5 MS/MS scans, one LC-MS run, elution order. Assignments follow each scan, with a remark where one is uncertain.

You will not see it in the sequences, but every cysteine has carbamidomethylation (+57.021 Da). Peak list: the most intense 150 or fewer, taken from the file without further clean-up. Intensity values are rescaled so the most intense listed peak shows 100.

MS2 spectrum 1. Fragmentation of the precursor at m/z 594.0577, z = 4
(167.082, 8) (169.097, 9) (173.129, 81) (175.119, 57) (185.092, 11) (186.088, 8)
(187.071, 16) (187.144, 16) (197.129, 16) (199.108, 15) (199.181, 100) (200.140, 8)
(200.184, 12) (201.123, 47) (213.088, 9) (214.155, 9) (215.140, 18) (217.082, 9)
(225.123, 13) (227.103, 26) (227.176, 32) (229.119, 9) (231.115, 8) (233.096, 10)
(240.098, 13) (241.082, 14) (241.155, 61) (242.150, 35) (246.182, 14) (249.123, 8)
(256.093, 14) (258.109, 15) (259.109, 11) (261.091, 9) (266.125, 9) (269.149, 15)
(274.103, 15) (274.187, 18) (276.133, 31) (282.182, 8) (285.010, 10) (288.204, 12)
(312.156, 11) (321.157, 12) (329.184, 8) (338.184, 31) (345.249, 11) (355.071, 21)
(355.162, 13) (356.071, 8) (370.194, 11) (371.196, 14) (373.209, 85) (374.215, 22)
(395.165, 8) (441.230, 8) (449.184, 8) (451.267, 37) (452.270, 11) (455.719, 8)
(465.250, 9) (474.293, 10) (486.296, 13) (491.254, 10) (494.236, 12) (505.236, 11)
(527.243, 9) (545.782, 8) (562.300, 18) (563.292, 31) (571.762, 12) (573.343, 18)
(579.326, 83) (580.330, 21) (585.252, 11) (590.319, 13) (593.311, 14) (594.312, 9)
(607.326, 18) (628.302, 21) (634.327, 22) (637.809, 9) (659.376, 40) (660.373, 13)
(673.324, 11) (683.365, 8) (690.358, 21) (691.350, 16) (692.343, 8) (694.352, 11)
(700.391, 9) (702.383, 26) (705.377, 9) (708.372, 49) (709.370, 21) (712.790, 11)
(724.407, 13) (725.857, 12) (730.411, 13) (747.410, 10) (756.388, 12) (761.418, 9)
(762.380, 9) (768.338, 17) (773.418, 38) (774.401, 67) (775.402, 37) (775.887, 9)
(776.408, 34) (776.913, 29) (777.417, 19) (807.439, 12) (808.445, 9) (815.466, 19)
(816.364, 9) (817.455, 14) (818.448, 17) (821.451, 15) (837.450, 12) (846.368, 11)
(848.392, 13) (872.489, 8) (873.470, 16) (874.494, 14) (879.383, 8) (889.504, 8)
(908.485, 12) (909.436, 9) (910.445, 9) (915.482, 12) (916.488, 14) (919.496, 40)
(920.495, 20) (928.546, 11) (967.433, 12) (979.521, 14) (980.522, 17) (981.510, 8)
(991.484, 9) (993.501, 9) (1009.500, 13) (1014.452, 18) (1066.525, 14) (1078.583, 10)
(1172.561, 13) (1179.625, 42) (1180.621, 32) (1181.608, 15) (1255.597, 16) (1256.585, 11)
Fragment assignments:
mz,ion
246.18,y2+ +VK
345.25,y3+ +V
173.13,y3++
474.29,y4+ +E
659.38,y6+ +GQ
774.40,y7+ +N[+0.9840]
873.47,y8+ +V
563.29,y15+++
1066.53,y19++
242.15,b2+ +LQ
371.20,b3+ +E
455.72,b8++
1009.50,b9+ +V
1172.56,b10+ +Y
756.39,y7-H2O+
993.50,y18-NH3++
225.12,b2-NH3+
991.48,b9-H2O+
1255.60,b11-H2O+
628.30,b11-H2O++
214.16,a2+
329.18,internal-TLN
775.40,y7+ 13C
776.41,y7+ 13C2
777.42,y7+ 13C3
Shortlist:
1. LQESEVHSVYTLNVN[+0.9840]GQEVVK [0.95]
Precursor neutral mass: 2372.202 Da

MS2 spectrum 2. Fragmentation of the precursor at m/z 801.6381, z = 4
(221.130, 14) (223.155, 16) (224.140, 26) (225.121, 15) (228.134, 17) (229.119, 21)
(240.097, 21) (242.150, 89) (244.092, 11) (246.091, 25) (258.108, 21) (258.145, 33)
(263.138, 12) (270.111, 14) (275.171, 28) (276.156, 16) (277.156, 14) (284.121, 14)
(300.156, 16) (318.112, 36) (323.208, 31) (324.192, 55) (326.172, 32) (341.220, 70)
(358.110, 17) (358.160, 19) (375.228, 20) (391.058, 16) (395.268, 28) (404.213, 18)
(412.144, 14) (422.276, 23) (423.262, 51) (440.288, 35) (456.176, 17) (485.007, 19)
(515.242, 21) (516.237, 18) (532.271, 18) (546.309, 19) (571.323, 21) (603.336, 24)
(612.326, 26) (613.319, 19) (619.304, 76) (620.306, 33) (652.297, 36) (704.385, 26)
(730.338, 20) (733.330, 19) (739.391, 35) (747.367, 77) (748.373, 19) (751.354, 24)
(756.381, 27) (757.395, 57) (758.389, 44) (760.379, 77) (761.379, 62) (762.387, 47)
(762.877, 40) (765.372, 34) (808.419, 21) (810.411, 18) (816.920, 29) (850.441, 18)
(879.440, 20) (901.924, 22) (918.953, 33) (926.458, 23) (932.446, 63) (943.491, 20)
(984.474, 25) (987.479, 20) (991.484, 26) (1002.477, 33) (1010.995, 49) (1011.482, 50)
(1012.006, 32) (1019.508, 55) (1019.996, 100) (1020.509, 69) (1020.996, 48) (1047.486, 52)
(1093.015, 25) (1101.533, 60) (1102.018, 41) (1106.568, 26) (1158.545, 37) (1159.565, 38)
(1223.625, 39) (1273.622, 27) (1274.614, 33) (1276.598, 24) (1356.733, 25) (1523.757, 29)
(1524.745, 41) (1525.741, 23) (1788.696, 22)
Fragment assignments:
mz,ion
275.17,y2+ +QK
404.21,y3+ +E
532.27,y4+ +Q
619.30,y5+ +S
747.37,y6+ +Q
932.45,y8+ +GQ
1047.49,y9+ +N[+0.9840]
1274.61,y11+ +NI
1524.75,y13+ +HI
762.88,y13++
991.48,y17++
1020.00,y18++ +G
1101.53,y19++ +Y
1158.55,y20++ +N
242.15,b2+ +QL
341.22,b3+ +V
440.29,b4+ +V
571.32,b5+ +M
757.40,b7+ +GE
1002.48,b9+ +MN
258.15,y2-NH3+
515.24,y4-NH3+
730.34,y6-NH3+
810.41,y14-H2O++
1011.00,y18-H2O++
1011.48,y18-NH3++
1093.02,y19-NH3++
224.14,b2-H2O+
225.12,b2-NH3+
323.21,b3-H2O+
324.19,b3-NH3+
422.28,b4-H2O+
423.26,b4-NH3+
739.39,b7-H2O+
984.47,b9-H2O+
228.13,internal-IN
229.12,internal-IN[+0.9840]
240.10,internal-QE-H2O
244.09,internal-EN
246.09,internal-MN
258.11,internal-QE
318.11,internal-MGE
620.31,y5+ 13C
748.37,y6+ 13C
1525.74,y13+ 13C
Shortlist:
1. QLVVMGEMNYGENTIHININ[+0.9840]GQQSQEQK [0.90]
2. QLVVMGEMNYGENTIHIN[+0.9840]INGQQSQEQK [0.05]
Precursor neutral mass: 3202.523 Da

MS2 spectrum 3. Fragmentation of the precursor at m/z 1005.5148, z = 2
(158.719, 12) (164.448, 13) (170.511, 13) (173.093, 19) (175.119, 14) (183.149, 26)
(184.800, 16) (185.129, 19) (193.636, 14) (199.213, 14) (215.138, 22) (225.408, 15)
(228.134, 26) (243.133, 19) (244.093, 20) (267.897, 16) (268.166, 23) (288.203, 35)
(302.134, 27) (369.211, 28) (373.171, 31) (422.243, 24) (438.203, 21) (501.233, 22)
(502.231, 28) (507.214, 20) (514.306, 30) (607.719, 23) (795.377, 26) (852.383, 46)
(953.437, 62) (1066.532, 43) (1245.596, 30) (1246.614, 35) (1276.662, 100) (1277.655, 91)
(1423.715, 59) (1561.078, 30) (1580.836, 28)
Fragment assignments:
mz,ion
373.17,y3+ +N[-17.0265]EK
501.23,y4+ +Q
795.38,y6+ +FF
852.38,y7+ +G
953.44,y8+ +T
1066.53,y9+ +L
1276.66,y11+ +PI
1423.72,y12+ +F
173.09,b2+ +AT
268.17,b3-H2O+
369.21,b4-H2O+
215.14,internal-TI
302.13,internal-TAE
1277.66,y11+ 13C
Shortlist:
1. ATITAEFPILTGFFQN[-17.0265]EK [0.70]
Precursor neutral mass: 2009.015 Da

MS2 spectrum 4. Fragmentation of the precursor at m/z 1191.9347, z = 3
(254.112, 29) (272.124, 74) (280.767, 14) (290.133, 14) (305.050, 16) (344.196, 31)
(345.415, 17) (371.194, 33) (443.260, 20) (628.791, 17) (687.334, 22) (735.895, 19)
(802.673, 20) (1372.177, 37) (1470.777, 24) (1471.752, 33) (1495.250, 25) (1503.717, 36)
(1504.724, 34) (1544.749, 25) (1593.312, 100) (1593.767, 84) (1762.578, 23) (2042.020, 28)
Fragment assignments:
mz,ion
1470.78,y13+
735.90,y13++
1372.18,y24++
1495.25,y26++ +FV
1544.75,y27++ +V
1593.31,y28++ +P
290.13,b3+ +TST
272.12,b3-H2O+
371.19,b4-H2O+
Shortlist:
1. TSTVPVFVEDLN[+0.9840]EQTLDDVPDKVEDIVAEVEK [0.40]
2. TSTVPVFVEDLNEQ[+0.9840]TLDDVPDKVEDIVAEVEK [0.10]
Precursor neutral mass: 3572.782 Da

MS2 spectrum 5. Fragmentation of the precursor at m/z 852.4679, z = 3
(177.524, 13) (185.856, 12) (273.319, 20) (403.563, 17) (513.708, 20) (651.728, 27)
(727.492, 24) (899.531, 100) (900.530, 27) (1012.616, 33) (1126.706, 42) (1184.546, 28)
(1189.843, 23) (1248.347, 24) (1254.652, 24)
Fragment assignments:
mz,ion
899.53,y8+
1012.62,y9+ +L
900.53,y8+ 13C
Shortlist:
1. AEAGENKIVELEEELRVVGNNLK isolated at M+2 [0.35]
Precursor neutral mass: 2554.382 Da (M+2 peak)

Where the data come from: Proteolysis: trypsin. Fragmentation was carried out by HCD.